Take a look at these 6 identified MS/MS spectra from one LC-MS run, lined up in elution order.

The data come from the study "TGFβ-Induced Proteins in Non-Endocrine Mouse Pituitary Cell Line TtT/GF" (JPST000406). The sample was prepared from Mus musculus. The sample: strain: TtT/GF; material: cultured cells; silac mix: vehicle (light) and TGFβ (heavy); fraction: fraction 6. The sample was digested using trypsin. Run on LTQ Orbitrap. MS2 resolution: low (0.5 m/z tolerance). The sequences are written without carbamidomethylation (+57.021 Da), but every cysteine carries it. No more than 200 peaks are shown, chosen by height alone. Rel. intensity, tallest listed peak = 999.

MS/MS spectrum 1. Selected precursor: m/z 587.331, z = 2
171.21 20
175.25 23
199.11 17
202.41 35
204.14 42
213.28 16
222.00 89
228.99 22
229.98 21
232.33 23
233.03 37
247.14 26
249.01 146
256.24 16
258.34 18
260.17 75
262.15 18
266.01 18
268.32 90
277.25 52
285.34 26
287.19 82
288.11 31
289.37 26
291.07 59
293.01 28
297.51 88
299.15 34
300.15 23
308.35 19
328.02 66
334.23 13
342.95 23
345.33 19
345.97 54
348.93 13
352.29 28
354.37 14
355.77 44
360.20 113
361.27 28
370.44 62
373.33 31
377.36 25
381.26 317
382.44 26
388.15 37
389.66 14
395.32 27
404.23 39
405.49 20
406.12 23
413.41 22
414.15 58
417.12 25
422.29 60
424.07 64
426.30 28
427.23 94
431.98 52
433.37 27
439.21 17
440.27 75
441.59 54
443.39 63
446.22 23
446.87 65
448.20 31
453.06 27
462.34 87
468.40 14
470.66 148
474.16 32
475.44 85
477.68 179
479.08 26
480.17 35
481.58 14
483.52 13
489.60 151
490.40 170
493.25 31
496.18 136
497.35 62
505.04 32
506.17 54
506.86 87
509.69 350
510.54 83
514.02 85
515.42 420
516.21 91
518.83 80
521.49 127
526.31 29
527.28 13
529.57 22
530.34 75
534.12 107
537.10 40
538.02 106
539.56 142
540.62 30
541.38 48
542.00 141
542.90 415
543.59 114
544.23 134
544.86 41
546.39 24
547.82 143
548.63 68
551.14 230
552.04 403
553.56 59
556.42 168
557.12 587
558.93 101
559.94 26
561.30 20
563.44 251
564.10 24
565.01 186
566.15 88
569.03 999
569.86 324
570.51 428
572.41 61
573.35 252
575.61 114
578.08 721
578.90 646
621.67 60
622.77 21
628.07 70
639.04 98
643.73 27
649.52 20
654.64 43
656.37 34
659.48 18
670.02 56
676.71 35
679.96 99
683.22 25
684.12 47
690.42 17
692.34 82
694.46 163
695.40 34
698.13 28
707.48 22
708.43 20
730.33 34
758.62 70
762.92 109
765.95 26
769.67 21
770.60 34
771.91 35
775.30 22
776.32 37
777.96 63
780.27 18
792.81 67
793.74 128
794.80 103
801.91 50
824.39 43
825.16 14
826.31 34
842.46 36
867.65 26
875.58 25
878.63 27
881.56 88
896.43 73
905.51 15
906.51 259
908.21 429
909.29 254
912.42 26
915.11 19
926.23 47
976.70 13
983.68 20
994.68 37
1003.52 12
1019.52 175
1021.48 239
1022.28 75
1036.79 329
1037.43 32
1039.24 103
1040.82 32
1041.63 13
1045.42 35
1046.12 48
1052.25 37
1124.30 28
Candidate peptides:
* HQESVLVLDK(+6) - 99%
PTMs: a heavy SILAC label on K10
Calculated mass: 1172.6497 Da
Bonds covered: 8 of 9
Source protein: Exostosin-2 (Ext2, P70428)
Interpreted peaks: {"249.01": "b2-NH3", "268.32": "y2", "381.26": "y3", "382.44": "y3 iso1", "395.32": "b3", "462.34": "y4-H2O", "518.83": "y9++", "578.08": "prec-H2O++", "692.34": "y6", "694.46": "b6", "695.40": "b6 iso1", "906.51": "b8", "908.21": "y8", "909.29": "y8 iso1", "1021.48": "b9", "1022.28": "b9 iso1", "1036.79": "y9"}

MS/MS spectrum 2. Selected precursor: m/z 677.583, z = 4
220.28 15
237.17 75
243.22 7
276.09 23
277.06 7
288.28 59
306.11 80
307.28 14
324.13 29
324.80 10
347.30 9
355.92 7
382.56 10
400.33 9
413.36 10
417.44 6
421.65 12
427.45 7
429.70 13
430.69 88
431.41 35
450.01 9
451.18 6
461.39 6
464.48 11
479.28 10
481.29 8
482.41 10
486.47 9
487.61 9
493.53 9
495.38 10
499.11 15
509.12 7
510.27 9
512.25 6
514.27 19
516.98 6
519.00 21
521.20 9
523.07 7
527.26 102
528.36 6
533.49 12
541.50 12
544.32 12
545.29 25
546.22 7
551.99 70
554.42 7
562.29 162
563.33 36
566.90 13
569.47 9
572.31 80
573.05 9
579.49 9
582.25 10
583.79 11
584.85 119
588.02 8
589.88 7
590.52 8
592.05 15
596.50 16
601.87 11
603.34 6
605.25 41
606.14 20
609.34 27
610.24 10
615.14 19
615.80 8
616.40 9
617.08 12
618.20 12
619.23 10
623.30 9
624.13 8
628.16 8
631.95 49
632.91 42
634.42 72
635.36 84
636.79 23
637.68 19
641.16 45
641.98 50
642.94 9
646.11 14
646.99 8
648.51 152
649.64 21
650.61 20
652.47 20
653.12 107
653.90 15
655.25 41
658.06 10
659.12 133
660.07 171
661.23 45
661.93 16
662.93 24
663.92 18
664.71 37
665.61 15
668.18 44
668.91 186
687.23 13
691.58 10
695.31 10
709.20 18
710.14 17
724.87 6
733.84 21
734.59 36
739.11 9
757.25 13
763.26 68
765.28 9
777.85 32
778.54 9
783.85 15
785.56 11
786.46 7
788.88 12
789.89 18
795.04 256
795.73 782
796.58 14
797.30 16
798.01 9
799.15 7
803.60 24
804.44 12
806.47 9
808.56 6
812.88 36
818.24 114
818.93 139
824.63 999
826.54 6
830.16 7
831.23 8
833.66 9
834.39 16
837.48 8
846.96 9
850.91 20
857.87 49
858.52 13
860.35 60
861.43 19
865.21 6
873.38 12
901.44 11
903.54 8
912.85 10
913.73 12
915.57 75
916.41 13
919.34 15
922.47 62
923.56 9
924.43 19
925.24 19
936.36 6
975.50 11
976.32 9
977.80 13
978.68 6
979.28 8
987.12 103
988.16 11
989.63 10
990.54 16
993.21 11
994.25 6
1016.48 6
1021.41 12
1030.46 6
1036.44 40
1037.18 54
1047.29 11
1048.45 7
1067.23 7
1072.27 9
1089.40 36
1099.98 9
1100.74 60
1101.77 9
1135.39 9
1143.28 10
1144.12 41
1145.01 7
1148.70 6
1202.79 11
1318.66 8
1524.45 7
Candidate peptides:
* VHSPSGAVEECHVSELEPDK(+6)YAVR(+6) - 99%
PTMs: a heavy SILAC label on K20 and a heavy SILAC label on R24
Calculated mass: 2706.3110 Da
Bonds covered: 13 of 23
Source protein: Filamin-B (Flnb, Q80X90)
Interpreted peaks: {"237.17": "b2", "306.11": "b3-H2O", "324.13": "b3", "430.69": "y7++", "551.99": "y9++", "636.79": "b12-H2O++", "648.51": "y5", "649.64": "y5 iso1", "660.07": "y11++", "777.85": "y13++", "795.73": "y21+++", "803.60": "b15++", "824.63": "y22+++", "857.87": "y14++", "922.47": "y15++", "987.12": "y16++", "1036.44": "y17++", "1100.74": "y19++", "1144.12": "y20++"}

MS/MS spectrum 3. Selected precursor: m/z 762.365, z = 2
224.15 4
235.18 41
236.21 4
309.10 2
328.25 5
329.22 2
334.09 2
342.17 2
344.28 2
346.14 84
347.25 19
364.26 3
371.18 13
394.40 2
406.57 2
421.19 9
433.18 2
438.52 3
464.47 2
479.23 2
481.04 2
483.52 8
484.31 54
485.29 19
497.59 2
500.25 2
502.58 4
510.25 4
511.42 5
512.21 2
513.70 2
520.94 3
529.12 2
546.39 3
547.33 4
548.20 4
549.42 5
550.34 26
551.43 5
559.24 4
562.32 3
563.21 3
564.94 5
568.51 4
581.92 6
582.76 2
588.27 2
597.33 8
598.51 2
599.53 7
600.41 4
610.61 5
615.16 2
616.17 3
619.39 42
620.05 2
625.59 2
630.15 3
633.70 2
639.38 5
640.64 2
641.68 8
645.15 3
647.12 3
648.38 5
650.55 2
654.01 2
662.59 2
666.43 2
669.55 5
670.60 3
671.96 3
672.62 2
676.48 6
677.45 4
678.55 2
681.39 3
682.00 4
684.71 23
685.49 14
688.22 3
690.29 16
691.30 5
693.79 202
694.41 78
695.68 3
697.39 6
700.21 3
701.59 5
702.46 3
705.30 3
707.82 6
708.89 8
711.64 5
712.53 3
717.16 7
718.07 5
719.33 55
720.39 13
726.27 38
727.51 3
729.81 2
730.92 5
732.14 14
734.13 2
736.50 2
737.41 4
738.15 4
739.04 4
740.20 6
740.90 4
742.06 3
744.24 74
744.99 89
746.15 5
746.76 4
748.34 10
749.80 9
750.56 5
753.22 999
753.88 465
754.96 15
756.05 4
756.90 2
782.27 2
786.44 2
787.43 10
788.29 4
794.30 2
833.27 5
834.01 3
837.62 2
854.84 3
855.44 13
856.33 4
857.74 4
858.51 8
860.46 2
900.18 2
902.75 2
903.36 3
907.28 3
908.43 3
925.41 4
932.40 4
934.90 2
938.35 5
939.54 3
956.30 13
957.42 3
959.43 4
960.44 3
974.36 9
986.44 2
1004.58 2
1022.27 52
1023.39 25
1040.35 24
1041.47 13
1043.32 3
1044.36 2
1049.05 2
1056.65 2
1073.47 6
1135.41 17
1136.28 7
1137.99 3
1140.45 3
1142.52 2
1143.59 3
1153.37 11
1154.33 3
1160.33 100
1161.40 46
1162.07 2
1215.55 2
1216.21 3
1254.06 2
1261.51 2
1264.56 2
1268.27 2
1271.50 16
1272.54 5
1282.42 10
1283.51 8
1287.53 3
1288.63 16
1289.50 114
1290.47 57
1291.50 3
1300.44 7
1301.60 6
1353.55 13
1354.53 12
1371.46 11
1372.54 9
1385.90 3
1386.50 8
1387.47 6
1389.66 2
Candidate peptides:
* HPESNTAGMDIFAK(+6) - 90%
PTMs: a heavy SILAC label on K14
Calculated mass: 1522.7182 Da
Bonds covered: 4 of 13
Source protein: Chloride intracellular channel protein 4 (Clic4, Q9QYB1)
Interpreted peaks: {"235.18": "b2", "346.14": "b3-H2O", "484.31": "y4", "485.29": "y4 iso1", "684.71": "y13-H2O++", "693.79": "y13++", "719.33": "b7-H2O", "720.39": "b7-H2O iso1", "753.22": "prec-H2O++", "1022.27": "b10-H2O", "1040.35": "b10", "1041.47": "b10 iso1", "1160.33": "y11", "1161.40": "y11 iso1", "1289.50": "y12", "1290.47": "y12 iso1"}

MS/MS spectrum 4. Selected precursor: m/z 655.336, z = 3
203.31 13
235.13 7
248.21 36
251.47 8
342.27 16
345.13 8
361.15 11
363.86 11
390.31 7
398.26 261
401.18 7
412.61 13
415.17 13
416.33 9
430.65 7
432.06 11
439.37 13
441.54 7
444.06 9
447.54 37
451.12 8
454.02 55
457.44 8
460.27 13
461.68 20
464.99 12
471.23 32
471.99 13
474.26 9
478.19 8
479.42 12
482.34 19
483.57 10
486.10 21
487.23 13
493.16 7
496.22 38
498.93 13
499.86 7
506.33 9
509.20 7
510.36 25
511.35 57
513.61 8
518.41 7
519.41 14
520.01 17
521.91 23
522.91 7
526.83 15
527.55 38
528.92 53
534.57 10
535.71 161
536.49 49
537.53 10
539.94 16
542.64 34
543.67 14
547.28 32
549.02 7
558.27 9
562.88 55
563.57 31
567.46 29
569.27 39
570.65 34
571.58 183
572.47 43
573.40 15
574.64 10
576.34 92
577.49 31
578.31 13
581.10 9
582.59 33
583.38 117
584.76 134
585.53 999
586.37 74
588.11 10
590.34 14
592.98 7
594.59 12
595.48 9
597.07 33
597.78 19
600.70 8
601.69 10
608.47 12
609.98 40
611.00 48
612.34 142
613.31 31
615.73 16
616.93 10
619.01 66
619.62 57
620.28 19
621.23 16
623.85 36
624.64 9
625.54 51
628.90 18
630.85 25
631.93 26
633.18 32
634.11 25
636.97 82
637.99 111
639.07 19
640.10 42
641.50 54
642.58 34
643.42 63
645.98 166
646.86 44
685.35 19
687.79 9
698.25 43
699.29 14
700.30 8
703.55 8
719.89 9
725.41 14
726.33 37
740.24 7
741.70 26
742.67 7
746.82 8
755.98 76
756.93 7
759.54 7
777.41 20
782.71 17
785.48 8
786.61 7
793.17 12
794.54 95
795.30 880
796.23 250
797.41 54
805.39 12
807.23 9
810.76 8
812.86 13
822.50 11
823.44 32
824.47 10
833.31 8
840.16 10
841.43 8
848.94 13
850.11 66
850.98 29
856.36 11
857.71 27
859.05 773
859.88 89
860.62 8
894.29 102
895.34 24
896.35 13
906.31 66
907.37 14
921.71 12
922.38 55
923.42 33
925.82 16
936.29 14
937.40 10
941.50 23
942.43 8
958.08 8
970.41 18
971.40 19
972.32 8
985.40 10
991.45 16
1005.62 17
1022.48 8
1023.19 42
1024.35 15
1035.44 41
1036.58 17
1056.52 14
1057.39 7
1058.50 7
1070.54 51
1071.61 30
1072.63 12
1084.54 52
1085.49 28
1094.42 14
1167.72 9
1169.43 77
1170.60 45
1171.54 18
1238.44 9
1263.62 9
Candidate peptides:
* IK(+6)PHLMSQEVPEDWDK(+6) - 99%
PTMs: a heavy SILAC label on K2 and a heavy SILAC label on K16
Calculated mass: 1962.9912 Da
Bonds covered: 9 of 15
Source protein: Protein disulfide-isomerase (P4hb, P09103)
Interpreted peaks: {"248.21": "b2", "398.26": "y6++ or b7-H2O++", "471.23": "b8++", "535.71": "b9++", "569.27": "y4", "576.34": "y9++ or b10-H2O++", "585.53": "b10++", "726.33": "b6", "741.70": "y12++", "755.98": "b13++", "795.30": "y6", "796.23": "y6 iso1", "859.05": "y14++", "894.29": "y7", "895.34": "y7 iso1", "906.31": "b15++", "941.50": "b8", "942.43": "b8 iso1", "1070.54": "b9", "1071.61": "b9 iso1", "1169.43": "b10", "1170.60": "b10 iso1"}

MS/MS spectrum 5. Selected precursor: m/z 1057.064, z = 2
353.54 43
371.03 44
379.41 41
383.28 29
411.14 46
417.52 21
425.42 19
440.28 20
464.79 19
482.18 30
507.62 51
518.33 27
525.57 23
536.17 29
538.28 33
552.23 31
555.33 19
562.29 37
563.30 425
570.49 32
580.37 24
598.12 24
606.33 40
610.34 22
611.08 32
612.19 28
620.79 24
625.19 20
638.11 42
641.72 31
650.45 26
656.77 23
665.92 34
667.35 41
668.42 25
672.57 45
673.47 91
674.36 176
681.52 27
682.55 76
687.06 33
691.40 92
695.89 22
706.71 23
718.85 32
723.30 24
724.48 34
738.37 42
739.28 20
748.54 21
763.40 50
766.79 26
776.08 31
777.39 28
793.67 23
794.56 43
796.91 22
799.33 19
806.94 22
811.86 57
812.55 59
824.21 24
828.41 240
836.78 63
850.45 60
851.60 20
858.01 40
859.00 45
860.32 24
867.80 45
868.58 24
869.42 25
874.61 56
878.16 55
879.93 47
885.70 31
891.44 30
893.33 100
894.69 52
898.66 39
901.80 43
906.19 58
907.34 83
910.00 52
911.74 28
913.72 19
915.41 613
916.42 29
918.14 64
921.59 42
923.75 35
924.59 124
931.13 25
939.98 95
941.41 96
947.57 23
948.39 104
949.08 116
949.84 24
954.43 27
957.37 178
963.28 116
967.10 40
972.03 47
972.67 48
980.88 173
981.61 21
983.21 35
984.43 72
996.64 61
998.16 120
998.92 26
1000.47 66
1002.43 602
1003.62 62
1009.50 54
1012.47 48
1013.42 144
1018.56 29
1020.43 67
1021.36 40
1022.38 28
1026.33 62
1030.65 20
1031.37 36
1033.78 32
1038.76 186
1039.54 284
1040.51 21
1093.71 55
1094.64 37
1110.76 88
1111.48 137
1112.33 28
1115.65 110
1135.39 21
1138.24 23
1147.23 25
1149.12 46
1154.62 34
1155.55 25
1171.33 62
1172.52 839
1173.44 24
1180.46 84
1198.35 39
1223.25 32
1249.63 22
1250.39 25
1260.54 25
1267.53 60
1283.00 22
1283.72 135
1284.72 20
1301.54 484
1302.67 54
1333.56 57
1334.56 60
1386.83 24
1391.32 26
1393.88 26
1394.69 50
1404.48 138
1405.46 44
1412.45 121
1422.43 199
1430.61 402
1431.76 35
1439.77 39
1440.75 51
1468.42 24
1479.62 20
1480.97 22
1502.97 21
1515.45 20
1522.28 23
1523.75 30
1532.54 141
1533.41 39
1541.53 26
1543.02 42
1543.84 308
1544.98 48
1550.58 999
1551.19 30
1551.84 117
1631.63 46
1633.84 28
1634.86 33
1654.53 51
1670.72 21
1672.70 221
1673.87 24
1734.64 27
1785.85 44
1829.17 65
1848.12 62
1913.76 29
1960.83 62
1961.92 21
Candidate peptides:
* AQQLELEEGLSSHQPSLIK(+6) - 99%
PTMs: a heavy SILAC label on K19
Calculated mass: 2112.1158 Da
Bonds covered: 16 of 18
Source protein: Utrophin (Utrn, E9Q6R7)
Interpreted peaks: {"552.23": "b5-H2O", "563.30": "y5", "674.36": "y6-NH3", "691.40": "y6", "828.41": "y7", "893.33": "y16++", "915.41": "y8", "916.42": "y8 iso1", "924.59": "b17++", "941.41": "b8", "948.39": "y17-H2O++", "957.37": "y17++", "980.88": "b18++", "984.43": "y9-H2O", "1002.43": "y9", "1003.62": "y9 iso1", "1111.48": "b10", "1112.33": "b10 iso1", "1115.65": "y10", "1172.52": "y11", "1173.44": "y11 iso1", "1180.46": "b11-H2O", "1267.53": "b12-H2O", "1301.54": "y12", "1302.67": "y12 iso1", "1404.48": "b13-H2O", "1422.43": "b13", "1430.61": "y13", "1431.76": "y13 iso1", "1532.54": "b14-H2O", "1533.41": "b14-H2O iso1", "1543.84": "y14", "1544.98": "y14 iso1", "1550.58": "b14", "1672.70": "y15", "1673.87": "y15 iso1", "1734.64": "b16", "1785.85": "y16", "1960.83": "b18", "1961.92": "b18 iso1"}

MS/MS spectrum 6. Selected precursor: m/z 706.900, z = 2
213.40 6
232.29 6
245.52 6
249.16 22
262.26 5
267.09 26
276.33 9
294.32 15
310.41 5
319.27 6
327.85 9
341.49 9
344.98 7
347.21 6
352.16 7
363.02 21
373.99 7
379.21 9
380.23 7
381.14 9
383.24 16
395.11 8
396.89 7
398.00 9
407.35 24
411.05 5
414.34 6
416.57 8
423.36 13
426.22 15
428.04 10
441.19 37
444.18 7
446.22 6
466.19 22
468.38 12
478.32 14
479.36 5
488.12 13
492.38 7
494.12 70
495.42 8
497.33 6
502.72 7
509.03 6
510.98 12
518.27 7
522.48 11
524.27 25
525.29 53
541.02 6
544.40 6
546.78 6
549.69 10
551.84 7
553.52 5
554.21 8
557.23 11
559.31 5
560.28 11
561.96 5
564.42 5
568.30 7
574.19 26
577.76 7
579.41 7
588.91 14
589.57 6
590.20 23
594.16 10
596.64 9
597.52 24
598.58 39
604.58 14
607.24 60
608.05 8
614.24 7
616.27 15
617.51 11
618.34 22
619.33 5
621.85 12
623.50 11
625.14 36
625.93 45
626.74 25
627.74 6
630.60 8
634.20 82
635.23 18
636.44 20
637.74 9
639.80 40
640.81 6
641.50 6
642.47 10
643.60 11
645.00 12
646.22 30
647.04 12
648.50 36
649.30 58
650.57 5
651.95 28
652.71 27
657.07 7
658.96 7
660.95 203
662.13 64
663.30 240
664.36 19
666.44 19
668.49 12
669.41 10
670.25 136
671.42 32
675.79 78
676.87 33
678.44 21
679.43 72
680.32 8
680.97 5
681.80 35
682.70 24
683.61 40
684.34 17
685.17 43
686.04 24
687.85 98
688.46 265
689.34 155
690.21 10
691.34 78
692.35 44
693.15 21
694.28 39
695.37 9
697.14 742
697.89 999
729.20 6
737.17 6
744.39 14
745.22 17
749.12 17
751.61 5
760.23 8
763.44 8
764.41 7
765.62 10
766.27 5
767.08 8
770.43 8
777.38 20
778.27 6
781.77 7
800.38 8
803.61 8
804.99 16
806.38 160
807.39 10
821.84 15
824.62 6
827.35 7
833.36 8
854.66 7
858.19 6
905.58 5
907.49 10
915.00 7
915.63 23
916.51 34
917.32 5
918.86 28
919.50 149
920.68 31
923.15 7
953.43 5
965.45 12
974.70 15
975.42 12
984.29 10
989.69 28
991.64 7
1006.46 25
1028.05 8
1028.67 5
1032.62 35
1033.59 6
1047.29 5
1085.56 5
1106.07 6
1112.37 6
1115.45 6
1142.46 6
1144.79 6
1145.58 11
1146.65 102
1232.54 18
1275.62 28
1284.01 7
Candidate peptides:
* HENIIGINDIIR(+6) - 99%
PTMs: a heavy SILAC label on R12
Calculated mass: 1411.7879 Da
Bonds covered: 6 of 11
Interpreted peaks: {"249.16": "b2-H2O", "267.09": "b2", "363.02": "b3-H2O", "407.35": "y3", "466.19": "a4", "494.12": "b4", "590.20": "b5-NH3", "607.24": "b5", "608.05": "b5 iso1", "618.34": "y5-H2O", "619.33": "y5-H2O iso1", "646.22": "b6-H2O", "647.04": "b6-H2O iso1", "697.89": "prec-H2O++", "806.38": "y7", "807.39": "y7 iso1", "919.50": "y8", "920.68": "y8 iso1", "1006.46": "b9", "1032.62": "y9", "1033.59": "y9 iso1", "1146.65": "y10", "1275.62": "y11"}